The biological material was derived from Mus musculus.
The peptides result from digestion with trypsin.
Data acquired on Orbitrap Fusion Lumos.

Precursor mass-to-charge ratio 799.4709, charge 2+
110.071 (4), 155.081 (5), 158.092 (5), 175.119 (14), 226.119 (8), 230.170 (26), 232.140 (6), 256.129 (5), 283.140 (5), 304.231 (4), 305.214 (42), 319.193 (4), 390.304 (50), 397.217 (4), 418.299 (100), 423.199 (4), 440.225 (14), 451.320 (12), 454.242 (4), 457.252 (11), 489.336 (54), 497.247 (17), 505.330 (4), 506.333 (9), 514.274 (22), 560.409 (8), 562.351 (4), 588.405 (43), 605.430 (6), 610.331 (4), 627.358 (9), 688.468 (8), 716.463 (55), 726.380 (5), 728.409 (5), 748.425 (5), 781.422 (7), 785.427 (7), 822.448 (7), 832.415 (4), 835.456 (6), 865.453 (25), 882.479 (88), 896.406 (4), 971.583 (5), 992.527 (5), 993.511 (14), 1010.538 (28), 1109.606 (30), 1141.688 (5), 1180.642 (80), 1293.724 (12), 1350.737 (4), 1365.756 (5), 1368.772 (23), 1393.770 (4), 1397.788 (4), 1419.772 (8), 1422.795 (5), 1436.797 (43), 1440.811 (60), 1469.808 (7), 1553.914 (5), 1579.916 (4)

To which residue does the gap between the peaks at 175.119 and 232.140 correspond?
The peaks are 57.021 apart, matching glycine (G) with residue mass 57.021.

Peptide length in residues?
It contains 13 residues.

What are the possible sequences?
(tmtpro)-IAVQPGTLGPQGR - near certain

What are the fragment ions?
mz,ion
418.299,b(1)
882.479,y(9)
1180.642,y(12)
716.463,b(4)
489.336,b(2)
390.304,a(1)
588.405,b(3)
305.214,tag ion
1109.606,y(11)
1010.538,y(10)
865.453,y(9)-NH3
514.274,y(5)
497.247,y(5)-NH3
440.225,y(4)-NH3
993.511,y(10)-NH3
175.119,y(1)
457.252,y(4)
627.358,y(6)
560.409,a(3)
688.468,a(4)
226.119,internal QP
785.427,y(8)
232.140,y(2)
256.129,internal PGT
283.140,internal QPG
992.527,y(10)-H2O
728.409,y(7)
1141.688,b(9)
971.583,b(7)
155.081,internal PG
158.092,y(1)-NH3
610.331,y(6)-NH3

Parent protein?
Collagen alpha-2(IV) chain (Col4a2, P08122), residues 1392 to 1404.

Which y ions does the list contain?
y1, y2, y4, y5, y6, y7, y8, y9, y10, y11 and y12.